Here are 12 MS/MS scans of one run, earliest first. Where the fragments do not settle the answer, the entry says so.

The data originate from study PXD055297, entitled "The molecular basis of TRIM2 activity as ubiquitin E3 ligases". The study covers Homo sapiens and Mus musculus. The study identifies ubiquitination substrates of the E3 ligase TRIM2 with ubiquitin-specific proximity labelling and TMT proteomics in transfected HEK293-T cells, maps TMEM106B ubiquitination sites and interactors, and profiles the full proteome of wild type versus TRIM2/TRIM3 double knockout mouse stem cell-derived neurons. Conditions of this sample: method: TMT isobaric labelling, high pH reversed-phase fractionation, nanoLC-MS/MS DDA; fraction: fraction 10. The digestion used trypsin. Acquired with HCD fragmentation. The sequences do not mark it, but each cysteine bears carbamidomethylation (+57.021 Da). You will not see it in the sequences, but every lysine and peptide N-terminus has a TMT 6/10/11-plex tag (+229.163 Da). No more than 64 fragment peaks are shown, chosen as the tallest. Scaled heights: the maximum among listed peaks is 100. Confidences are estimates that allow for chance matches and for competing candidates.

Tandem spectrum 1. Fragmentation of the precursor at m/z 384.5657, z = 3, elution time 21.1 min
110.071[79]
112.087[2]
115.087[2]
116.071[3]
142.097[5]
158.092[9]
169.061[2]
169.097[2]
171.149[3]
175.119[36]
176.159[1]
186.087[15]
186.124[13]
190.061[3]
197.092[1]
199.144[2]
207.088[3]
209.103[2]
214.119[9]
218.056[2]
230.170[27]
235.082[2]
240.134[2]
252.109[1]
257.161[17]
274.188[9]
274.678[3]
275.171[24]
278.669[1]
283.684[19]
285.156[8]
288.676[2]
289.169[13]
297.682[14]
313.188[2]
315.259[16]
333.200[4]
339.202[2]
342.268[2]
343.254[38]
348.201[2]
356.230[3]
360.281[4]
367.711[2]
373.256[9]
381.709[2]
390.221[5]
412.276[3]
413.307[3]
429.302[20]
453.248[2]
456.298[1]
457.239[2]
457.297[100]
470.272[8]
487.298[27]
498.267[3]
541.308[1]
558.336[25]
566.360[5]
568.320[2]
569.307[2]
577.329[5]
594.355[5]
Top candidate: LNHANVVR
Posterior probability: 99%
PTMs: only the fixed ones
Peak labels: immonium H = 110.071, immonium R-NH3 = 112.087, y1-NH3 = 158.092, int VV-CO = 171.149, y1 = 175.119, int AN = 186.087, int NV-CO = 186.124, int VV = 199.144, int HA = 209.103, int NV = 214.119, cleaved tag = 230.170, int NH = 252.109, y2-NH3 = 257.161, y2 = 274.188, int ANV = 285.156, b3-H2O++ = 288.676, b3-NH3++ = 289.169, b3++ = 297.682, int NVV = 313.188, a1 = 315.259, b4++ = 333.200, b1 = 343.254, y6++ = 348.201, y3-NH3 = 356.230, y3 = 373.256, b5-NH3++ = 381.709, b5++ = 390.221, a2 = 429.302, b2 = 457.297, y4-NH3 = 470.272, y4 = 487.298, y5-NH3 = 541.308, y5 = 558.336, a3 = 566.360, b3-NH3 = 577.329, b3 = 594.355

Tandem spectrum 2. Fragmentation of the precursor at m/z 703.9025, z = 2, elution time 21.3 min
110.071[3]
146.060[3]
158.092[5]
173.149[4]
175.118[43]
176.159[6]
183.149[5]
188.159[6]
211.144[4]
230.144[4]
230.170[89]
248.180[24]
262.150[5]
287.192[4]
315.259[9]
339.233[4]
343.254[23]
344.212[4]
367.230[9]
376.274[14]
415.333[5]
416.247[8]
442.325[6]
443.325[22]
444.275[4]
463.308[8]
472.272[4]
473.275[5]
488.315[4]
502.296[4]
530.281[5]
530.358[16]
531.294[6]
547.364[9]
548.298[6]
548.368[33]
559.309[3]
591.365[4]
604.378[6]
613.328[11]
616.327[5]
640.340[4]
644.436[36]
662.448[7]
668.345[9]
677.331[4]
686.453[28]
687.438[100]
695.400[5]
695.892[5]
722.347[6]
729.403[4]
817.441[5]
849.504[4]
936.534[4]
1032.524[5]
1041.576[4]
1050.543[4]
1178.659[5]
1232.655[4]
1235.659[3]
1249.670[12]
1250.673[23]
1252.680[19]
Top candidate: GGQSGLSQSK
Posterior probability: 90%
PTMs: only the fixed ones; From protein: Lymphocyte-specific helicase (Hells, Q60848); Residues: 737-746
Peak labels: cleaved tag = 230.170, b1 = 287.192, b2 = 344.212, y1 = 376.274, y6-NH3++ = 416.247, a3 = 444.275, y2 = 463.308, b3 = 472.272, b4 = 559.309, y3 = 591.365, b5 = 616.327, precursor-NH3++ = 695.400, b6 = 729.403

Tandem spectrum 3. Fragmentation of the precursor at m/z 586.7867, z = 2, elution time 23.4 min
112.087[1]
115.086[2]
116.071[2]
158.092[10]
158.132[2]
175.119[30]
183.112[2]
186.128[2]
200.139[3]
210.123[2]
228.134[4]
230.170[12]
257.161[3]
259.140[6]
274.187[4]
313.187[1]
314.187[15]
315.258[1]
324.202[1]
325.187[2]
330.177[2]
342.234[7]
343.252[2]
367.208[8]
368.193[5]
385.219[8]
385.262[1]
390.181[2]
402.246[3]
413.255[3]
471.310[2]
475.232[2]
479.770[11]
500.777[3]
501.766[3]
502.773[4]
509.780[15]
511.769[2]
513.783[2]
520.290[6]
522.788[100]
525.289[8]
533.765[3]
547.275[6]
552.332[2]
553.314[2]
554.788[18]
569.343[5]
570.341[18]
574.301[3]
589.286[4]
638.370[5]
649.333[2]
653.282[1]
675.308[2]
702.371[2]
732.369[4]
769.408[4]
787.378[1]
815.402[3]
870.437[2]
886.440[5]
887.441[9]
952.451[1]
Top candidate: M(ox)M(ox)EIMTR
Posterior probability: 90%
PTMs: oxidation on M1 and oxidation on M2
Peak labels: immonium R-NH3 = 112.087, y1-NH3 = 158.092, y1 = 175.119, cleaved tag = 230.170, y2-NH3 = 259.140, y3-NH3 = 390.181, y4 = 520.290, precursor-CH4SO++ = 554.788, b3-CH4SO = 589.286, y5 = 649.333, b3 = 653.282, b4-CH4SO = 702.371, y6-CH4SO = 732.369

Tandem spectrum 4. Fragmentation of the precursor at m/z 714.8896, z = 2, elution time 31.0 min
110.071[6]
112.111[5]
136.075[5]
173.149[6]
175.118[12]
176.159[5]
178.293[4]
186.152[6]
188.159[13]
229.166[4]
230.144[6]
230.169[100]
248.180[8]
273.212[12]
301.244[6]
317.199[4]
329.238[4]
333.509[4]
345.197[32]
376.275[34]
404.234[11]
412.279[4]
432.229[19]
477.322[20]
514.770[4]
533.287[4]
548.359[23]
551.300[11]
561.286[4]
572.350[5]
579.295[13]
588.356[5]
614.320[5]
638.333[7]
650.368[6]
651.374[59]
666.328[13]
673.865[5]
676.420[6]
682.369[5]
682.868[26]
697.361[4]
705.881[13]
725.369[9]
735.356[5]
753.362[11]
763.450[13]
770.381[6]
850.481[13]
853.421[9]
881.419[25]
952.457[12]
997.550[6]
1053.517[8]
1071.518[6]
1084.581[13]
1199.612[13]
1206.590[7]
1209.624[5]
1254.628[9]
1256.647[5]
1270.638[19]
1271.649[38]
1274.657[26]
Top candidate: DSFSSQATK
Posterior probability: 99%
PTMs: only the fixed ones; From protein: WD repeat-containing protein 91 (Wdr91, Q7TMQ7); Residues: 293-301
Peak labels: cleaved tag = 230.169, a1 = 317.199, b1 = 345.197, y1 = 376.275, a2 = 404.234, b2 = 432.229, y2 = 477.322, y3 = 548.359, a3 = 551.300, b3-H2O = 561.286, b3 = 579.295, a4 = 638.333, b4 = 666.328, y4 = 676.420, precursor-H2O++ = 705.881, a5 = 725.369, b5-H2O = 735.356, b5 = 753.362, y5 = 763.450, y6 = 850.481, a6 = 853.421, b6 = 881.419, b7 = 952.457, y7 = 997.550, y8 = 1084.581

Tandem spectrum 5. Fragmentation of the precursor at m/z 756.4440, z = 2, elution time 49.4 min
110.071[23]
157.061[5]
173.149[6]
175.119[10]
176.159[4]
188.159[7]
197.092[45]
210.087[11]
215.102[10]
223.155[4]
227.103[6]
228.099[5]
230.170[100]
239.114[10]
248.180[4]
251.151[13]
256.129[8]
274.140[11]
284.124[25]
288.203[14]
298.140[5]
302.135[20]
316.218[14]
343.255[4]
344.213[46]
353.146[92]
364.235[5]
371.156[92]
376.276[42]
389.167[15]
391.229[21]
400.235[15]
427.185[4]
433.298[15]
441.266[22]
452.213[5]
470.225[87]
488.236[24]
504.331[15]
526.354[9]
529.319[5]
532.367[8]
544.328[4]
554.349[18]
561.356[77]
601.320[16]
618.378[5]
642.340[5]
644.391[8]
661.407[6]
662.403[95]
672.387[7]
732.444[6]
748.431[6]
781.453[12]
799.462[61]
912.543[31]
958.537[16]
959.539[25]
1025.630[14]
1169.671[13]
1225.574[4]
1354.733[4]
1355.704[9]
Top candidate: NPLPEAEVGK
Posterior probability: 99%
PTMs: only the fixed ones; From protein: Splicing factor, suppressor of white-apricot homolog (Sfswap, Q3USH5); Residues: 693-702
Peak labels: cleaved tag = 230.170, a1 = 316.218, b1 = 344.213, y1 = 376.276, y2 = 433.298, b2 = 441.266, a3 = 526.354, y3 = 532.367, b3 = 554.349, y4 = 661.407, y5 = 732.444, y7 = 958.537

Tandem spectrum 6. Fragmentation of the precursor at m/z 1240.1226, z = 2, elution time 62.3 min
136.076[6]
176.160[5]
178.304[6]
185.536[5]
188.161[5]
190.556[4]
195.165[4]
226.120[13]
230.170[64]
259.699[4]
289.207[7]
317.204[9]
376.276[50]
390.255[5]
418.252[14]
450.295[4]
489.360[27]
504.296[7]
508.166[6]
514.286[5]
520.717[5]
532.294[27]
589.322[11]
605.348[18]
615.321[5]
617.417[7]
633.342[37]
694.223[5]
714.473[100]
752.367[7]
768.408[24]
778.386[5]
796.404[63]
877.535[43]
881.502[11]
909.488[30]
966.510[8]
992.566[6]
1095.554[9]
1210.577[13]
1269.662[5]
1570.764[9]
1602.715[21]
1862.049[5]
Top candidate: STNTYIGEDNYDYPQIK
Posterior probability: 99%
PTMs: only the fixed ones; From protein: DDB1- and CUL4-associated factor 5 (Dcaf5, Q80T85); Residues: 605-621
Peak labels: immonium Y = 136.076, int PQ = 226.120, cleaved tag = 230.170, a1 = 289.207, b1 = 317.204, y1 = 376.276, a2 = 390.255, b2 = 418.252, y2 = 489.360, a3 = 504.296, int DNYD = 508.166, b3-H2O = 514.286, b3 = 532.294, a4 = 605.348, y3 = 617.417, b4 = 633.342, y4 = 714.473, a5 = 768.408, b5 = 796.404, y5 = 877.535, b6 = 909.488, b7 = 966.510, y6 = 992.566, b8 = 1095.554, b9 = 1210.577, y8 = 1269.662, y11 = 1570.764, b12 = 1602.715

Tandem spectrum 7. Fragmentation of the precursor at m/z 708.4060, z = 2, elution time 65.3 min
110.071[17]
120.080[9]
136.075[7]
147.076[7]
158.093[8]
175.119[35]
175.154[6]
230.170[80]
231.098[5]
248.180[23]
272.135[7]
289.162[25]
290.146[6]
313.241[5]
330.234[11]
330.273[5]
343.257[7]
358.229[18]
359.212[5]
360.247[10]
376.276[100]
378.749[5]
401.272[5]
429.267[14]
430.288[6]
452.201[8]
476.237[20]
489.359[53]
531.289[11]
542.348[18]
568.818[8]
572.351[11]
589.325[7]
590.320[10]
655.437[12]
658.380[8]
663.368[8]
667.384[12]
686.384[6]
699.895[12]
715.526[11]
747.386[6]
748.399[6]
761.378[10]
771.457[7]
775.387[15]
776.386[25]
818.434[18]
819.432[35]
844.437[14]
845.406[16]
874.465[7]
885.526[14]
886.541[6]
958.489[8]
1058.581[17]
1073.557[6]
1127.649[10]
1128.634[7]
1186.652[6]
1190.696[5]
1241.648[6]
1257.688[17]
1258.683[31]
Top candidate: QALLTELENR
Posterior probability: 99%
PTMs: only the fixed ones
Peak labels: y1-NH3 = 158.093, y1 = 175.119, cleaved tag = 230.170, y2-NH3 = 272.135, y2 = 289.162, a1 = 330.234, b1 = 358.229, a2 = 401.272, b2 = 429.267, y4 = 531.289, b3 = 542.348, b4 = 655.437, precursor-NH3++ = 699.895, y6 = 761.378, y7 = 874.465, b6 = 885.526, y9 = 1058.581, b8 = 1127.649

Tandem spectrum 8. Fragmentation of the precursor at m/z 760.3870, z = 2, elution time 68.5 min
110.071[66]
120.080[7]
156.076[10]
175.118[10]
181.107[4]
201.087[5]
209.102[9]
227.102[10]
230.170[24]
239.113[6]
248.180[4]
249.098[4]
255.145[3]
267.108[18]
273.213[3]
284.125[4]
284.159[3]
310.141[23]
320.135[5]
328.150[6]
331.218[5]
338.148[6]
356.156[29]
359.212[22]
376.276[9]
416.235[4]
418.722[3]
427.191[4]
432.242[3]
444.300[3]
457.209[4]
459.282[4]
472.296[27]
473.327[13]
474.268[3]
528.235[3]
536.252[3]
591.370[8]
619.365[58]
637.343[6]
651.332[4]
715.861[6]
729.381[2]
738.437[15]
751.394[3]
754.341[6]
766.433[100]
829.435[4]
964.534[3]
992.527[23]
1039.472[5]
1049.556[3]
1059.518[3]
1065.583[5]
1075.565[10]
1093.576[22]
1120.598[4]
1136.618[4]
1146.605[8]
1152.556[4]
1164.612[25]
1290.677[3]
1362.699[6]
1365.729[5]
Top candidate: ELFFPETAHEA
Posterior probability: 65%
Next best: EIFFPETAHEA (30%)
Leucine and isoleucine cannot be told apart here.
Peak labels (best match): immonium H = 110.071, immonium F = 120.080, int AH-CO = 181.107, y2-H2O = 201.087, int AH = 209.102, int PE = 227.102, cleaved tag = 230.170, int HE-CO = 239.113, int HE-H2O = 249.098, int HE = 267.108, int PET-H2O = 310.141, int PET = 328.150, a1 = 331.218, y3-H2O = 338.148, y3 = 356.156, b1 = 359.212, y4 = 427.191, a2 = 444.300, b2 = 472.296, y5 = 528.235, a3 = 591.370, b3 = 619.365, b10++ = 715.861, a4 = 738.437, y7 = 754.341, b4 = 766.433, a6 = 964.534, b6 = 992.527, a7 = 1065.583, b7-H2O = 1075.565, b7 = 1093.576, a8 = 1136.618, b8-H2O = 1146.605, b8 = 1164.612

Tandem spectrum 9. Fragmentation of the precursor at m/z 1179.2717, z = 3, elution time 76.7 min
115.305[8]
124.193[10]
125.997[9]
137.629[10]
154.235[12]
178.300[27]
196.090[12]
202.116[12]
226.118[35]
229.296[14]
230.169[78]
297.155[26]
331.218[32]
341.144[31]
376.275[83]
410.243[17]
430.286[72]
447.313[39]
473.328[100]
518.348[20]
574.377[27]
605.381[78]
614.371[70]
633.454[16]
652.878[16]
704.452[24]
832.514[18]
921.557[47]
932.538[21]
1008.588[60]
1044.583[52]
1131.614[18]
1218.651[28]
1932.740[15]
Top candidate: TVPSPPISPQALVEGENDEQSSPDQVSAAK
Posterior probability: 90%
PTMs: only the fixed ones; From protein: E3 ubiquitin-protein ligase UBR4 (Ubr4, A2AN08); Residues: 205-234
Peak labels: int PQ = 226.118, cleaved tag = 230.169, int PQA = 297.155, b1 = 331.218, int PDQ = 341.144, y1 = 376.275, b2 = 430.286, y2 = 447.313, y3 = 518.348, y4 = 605.381, b4 = 614.371, y5 = 704.452, y6 = 832.514, b7 = 921.557, b8 = 1008.588, y8 = 1044.583, y9 = 1131.614, y10 = 1218.651

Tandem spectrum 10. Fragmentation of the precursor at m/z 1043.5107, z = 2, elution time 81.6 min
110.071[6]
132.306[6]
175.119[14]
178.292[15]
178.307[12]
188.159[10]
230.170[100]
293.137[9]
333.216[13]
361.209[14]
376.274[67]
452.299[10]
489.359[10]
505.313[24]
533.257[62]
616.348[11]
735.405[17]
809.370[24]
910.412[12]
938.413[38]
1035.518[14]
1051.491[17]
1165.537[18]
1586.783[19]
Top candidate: MGDFEEINWTEEK
Posterior probability: 99%
PTMs: only the fixed ones
Peak labels: cleaved tag = 230.170, a1 = 333.216, b1 = 361.209, y1 = 376.274, y2 = 505.313, b3 = 533.257, y3-H2O = 616.348, y4 = 735.405, b5 = 809.370, a6 = 910.412, b6 = 938.413, y6 = 1035.518, b7 = 1051.491, b8 = 1165.537

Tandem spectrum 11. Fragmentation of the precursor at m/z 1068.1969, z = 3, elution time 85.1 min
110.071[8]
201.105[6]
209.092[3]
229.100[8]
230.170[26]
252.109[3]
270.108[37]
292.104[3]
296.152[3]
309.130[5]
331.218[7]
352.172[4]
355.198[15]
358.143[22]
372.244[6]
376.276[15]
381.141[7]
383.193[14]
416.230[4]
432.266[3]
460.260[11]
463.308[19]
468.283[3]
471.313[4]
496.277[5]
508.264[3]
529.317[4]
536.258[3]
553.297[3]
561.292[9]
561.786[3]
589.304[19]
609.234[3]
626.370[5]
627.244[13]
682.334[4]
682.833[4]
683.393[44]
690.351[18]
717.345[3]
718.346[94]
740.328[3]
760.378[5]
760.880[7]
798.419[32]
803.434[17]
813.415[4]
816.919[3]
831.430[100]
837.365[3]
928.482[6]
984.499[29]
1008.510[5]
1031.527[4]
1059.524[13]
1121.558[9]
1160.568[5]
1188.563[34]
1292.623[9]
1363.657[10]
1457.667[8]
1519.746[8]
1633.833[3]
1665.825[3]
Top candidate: TEEEIPMEPGDIIGVAGNHWDGYSK
Posterior probability: 99%
PTMs: only the fixed ones; From protein: Alpha-(1,6)-fucosyltransferase (Fut8, Q9WTS2); Residues: 517-541
Peak labels: immonium H = 110.071, int PM-CO = 201.105, int PM = 229.100, cleaved tag = 230.170, int NH = 252.109, int PGD = 270.108, int GNH = 309.130, b1 = 331.218, int PME = 358.143, y1 = 376.276, int PGDI = 383.193, a2 = 432.266, b2 = 460.260, y2 = 463.308, int PGDII = 496.277, int PGDIIG = 553.297, b3 = 589.304, y3 = 626.370, int PMEPGD = 627.244, y10++ = 682.334, y10++ M+1 = 682.833, y4 = 683.393, a4 = 690.351, b4 = 718.346, y12++ = 760.378, y12++ M+1 = 760.880, y5 = 798.419, a5 = 803.434, b5-H2O = 813.415, y13++ = 816.919, b5 = 831.430, b6 = 928.482, y6 = 984.499, a7 = 1031.527, b7 = 1059.524, y7 = 1121.558, a8 = 1160.568, b8 = 1188.563, y9 = 1292.623, y10 = 1363.657, b11 = 1457.667, y12 = 1519.746, b13-H2O = 1665.825

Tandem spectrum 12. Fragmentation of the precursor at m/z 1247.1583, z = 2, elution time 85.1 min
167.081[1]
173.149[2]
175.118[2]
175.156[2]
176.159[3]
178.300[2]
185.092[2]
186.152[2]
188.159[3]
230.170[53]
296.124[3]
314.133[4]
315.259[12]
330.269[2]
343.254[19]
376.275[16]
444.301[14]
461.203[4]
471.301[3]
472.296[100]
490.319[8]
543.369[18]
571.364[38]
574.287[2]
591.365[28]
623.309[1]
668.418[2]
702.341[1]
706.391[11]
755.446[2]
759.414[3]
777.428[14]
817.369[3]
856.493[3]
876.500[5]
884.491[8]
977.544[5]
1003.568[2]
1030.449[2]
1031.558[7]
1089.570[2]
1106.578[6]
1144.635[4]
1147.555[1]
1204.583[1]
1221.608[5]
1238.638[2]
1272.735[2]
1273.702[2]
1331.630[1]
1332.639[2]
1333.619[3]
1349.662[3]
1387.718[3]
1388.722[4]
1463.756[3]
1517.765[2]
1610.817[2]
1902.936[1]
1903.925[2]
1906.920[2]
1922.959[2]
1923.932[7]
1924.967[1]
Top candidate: LEVPSEFLQDETVADTNK
Posterior probability: 99%
PTMs: only the fixed ones
Peak labels: int PS-H2O = 167.081, int PS = 185.092, cleaved tag = 230.170, int PSE-H2O = 296.124, int PSE = 314.133, a1 = 315.259, b1 = 343.254, y1 = 376.275, a2 = 444.301, int PSEF = 461.203, b2 = 472.296, y2 = 490.319, a3 = 543.369, b3 = 571.364, int PSEFL = 574.287, y3 = 591.365, b4 = 668.418, int PSEFLQ = 702.341, y4 = 706.391, b5 = 755.446, y5-H2O = 759.414, y5 = 777.428, a6 = 856.493, y6 = 876.500, b6 = 884.491, y7 = 977.544, a7 = 1003.568, b7 = 1031.558, y8-NH3 = 1089.570, y8 = 1106.578, b8 = 1144.635, y9-NH3 = 1204.583, y9 = 1221.608, precursor-NH3++ = 1238.638, y10-NH3 = 1332.639, y10 = 1349.662, b10 = 1387.718, b10 M+1 = 1388.722, b15 = 1902.936, b15 M+1 = 1903.925, y15 = 1922.959